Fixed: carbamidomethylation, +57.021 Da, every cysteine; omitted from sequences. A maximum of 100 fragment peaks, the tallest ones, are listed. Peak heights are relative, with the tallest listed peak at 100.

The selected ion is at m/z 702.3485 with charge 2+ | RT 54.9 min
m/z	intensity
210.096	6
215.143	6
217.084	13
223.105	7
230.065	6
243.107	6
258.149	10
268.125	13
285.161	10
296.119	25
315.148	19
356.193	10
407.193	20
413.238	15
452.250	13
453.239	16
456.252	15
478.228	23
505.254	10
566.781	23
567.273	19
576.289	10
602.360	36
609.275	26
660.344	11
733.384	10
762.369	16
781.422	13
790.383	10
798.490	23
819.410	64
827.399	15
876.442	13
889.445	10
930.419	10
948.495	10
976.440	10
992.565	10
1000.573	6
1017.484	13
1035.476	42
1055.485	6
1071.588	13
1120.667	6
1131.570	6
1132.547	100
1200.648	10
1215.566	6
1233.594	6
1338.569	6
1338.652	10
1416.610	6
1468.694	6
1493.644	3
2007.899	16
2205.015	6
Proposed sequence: GLTPSEPIMAMEK
Probability: 99%
Modifications: none
Elemental formula: C60H102N14O20S2
Monoisotopic mass: 1402.6836 Da
Matched intensity: 45%
Cleavages seen: 8 of 12
Residues whose order the peaks leave open: G1-L2, P7-I8, M11-K13
Fragment assignments: 407.193 y3+ | 478.228 y4+ | 609.275 y5+ | 819.410 y7+ | 1035.476 y9+ | 1132.547 y10+ | 566.781 y10++ | 1233.594 y11+ | 456.252 b5+ | 258.149 y2-H2O+ | 1017.484 y9-H2O+ | 1215.566 y11-H2O+ | 567.273 b6-H2O+ | 217.084 int. SE

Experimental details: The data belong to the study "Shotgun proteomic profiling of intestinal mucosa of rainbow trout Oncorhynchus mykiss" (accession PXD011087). organism=Oncorhynchus mykiss. Posterior intestinal mucosa scraped, pooled from 3 fish, lysed in urea/thiourea/CHAPS buffer, FASP digestion with trypsin/Lys-C, iRT peptides spiked; microflow C18 LC on TripleTOF 5600+, information-dependent acquisition (Top-40) for library, SWATH for quantification. Protein cleavage by trypsin. Instrument = TripleTOF 5600.